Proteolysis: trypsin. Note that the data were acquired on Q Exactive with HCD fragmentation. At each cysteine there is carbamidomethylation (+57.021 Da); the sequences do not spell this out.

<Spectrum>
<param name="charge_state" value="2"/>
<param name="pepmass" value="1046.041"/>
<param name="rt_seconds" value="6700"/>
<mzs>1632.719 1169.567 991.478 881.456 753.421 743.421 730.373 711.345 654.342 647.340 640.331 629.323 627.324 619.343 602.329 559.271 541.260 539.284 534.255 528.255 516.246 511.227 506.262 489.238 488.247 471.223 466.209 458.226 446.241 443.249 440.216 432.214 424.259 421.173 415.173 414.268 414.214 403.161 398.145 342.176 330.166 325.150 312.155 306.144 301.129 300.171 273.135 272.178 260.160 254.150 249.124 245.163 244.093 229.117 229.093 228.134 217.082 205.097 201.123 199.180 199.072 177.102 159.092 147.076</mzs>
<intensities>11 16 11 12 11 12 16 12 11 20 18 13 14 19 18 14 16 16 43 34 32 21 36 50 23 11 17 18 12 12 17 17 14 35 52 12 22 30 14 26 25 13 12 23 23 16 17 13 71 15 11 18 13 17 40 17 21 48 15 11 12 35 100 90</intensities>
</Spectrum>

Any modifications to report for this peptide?
No modifications to list.

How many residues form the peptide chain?
The peptide is 19 residues long.

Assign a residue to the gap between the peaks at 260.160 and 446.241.
The residue mass of tryptophan (W) is 186.079, which matches the gap of 186.081.

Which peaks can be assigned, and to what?
147.076 → y1
159.092 → immonium W
177.102 → a2
205.097 → b2
244.093 → internal DAG
260.160 → y2
306.144 → b3
312.155 → internal TDL-H2O
330.166 → internal TDL
342.176 → internal LNN
403.161 → b4-H2O
414.214 → internal NWL
415.173 → internal NNW
421.173 → b4
443.249 → internal TDLL
446.241 → y3
506.262 → a5
516.246 → b5-H2O
528.255 → internal LNNW
534.255 → b5
619.343 → a6
629.323 → b6-H2O
647.340 → b6
730.373 → b7-H2O
991.478 → b10

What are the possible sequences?
* GFTDLLTDAGLTVLNNWLQ | very high, 99%

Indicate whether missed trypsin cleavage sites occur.
There are none.